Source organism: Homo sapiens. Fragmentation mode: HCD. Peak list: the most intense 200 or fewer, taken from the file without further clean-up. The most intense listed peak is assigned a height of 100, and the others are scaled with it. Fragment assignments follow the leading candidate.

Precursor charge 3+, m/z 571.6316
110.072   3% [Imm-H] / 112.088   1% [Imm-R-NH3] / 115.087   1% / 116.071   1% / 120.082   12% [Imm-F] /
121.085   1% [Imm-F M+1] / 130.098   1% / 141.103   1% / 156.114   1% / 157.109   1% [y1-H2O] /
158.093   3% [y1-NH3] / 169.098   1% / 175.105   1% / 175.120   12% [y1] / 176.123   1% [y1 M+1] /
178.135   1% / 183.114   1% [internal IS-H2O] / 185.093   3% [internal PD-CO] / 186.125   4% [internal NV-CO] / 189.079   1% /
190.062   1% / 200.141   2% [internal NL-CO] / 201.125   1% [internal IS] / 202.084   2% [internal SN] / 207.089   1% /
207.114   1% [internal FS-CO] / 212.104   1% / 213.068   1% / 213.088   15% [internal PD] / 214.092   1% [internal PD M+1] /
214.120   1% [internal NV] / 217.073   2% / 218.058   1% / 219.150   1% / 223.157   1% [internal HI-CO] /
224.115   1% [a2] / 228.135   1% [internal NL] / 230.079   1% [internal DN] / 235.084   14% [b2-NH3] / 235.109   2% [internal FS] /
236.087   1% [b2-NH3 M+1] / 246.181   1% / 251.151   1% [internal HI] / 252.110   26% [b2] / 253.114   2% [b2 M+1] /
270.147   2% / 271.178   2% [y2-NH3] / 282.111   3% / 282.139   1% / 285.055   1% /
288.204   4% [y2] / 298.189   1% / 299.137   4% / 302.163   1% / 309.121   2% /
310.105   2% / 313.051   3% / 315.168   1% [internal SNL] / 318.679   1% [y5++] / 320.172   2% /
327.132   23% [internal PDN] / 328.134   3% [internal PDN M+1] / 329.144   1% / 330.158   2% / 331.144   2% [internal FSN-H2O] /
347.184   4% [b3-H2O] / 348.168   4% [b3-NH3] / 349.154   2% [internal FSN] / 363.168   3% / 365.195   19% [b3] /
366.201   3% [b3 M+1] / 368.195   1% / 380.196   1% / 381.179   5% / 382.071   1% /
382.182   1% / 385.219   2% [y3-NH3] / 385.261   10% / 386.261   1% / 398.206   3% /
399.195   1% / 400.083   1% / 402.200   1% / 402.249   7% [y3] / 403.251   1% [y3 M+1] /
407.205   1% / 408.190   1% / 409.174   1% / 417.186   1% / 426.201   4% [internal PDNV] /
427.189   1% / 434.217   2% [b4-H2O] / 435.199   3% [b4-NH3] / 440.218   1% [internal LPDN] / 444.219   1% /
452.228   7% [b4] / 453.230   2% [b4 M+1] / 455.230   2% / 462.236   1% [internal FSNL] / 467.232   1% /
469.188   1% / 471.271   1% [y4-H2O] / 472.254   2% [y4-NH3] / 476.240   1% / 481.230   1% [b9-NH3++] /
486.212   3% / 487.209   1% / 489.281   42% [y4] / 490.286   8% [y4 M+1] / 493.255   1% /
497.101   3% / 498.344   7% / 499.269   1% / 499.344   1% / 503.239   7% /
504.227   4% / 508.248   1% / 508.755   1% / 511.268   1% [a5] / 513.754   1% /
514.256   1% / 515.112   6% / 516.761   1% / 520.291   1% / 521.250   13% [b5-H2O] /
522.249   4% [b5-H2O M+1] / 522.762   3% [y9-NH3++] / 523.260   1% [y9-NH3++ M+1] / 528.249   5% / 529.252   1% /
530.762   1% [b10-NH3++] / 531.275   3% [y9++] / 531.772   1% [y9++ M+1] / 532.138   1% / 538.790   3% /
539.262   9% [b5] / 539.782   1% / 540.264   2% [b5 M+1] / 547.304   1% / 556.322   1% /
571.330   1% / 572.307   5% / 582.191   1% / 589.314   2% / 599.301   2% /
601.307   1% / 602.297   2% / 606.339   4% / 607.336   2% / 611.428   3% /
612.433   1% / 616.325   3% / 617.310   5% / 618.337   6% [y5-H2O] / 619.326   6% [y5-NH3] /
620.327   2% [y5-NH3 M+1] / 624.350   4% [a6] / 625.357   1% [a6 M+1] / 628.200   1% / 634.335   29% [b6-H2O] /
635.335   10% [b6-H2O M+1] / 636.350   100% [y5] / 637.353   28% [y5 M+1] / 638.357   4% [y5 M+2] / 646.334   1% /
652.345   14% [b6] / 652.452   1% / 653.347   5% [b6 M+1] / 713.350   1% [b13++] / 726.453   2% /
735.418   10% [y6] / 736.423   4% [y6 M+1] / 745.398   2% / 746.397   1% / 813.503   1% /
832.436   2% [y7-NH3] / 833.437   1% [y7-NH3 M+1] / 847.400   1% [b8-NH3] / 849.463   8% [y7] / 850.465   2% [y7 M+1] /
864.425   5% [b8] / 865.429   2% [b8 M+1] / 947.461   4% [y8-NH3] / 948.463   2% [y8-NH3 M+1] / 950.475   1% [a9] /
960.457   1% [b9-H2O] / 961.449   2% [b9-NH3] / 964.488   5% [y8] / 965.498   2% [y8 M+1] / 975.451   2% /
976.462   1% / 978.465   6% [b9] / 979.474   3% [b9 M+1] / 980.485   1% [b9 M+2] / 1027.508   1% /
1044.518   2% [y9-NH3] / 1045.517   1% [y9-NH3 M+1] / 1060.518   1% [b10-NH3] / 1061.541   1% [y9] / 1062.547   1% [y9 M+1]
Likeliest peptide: NHISSLPDNVFSNLR [very strong, 99%]
From protein: Leucine-rich repeat-containing protein 15 (LRRC15, Q8TF66)
Location: 303-317
Measured neutral mass: 1711.873 Da
Order not shown by the fragments: N1-H2